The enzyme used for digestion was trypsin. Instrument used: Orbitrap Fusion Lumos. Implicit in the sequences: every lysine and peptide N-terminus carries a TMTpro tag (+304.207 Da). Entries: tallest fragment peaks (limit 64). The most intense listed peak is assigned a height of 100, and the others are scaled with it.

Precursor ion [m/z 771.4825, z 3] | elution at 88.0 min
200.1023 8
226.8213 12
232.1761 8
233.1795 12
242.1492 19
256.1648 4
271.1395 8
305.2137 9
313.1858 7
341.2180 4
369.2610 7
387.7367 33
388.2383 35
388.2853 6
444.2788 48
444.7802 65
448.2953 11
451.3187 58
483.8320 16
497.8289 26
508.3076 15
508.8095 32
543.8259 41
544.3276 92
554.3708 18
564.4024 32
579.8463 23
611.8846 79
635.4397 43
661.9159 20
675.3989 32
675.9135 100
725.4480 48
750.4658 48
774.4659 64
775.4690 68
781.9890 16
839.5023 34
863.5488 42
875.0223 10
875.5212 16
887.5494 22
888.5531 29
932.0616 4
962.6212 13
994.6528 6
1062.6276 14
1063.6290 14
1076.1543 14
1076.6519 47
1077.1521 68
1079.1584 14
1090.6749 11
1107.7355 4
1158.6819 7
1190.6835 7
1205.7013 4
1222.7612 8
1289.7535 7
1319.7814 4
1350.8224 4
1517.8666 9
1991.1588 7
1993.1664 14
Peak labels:
y1: 451.3187
y2: 564.4024
y3: 635.4397
y4: 750.4658
y5: 863.5488
y6: 962.6212
y7: 1090.6749
y8: 1205.7013
b1²⁺: 369.2610
b3²⁺: 448.2953
b4: 994.6528
b4²⁺: 497.8289
b5: 1107.7355
b5²⁺: 554.3708
b6: 1222.7612
b6²⁺: 611.8846
b7: 1350.8224
b7²⁺: 675.9135
b8²⁺: 725.4480
b9²⁺: 781.9890
b10²⁺: 839.5023
b11²⁺: 875.0223
QVL internal: 341.2180
whole tag: 305.2137
b11²⁺ iso1: 875.5212
Rank 1: KTGVLDQVLDALK (confident)
PTMs: only the fixed ones | Precursor mass error: -1.7 ppm | Explained intensity: 41% | Cleavages seen: 11 of 12 | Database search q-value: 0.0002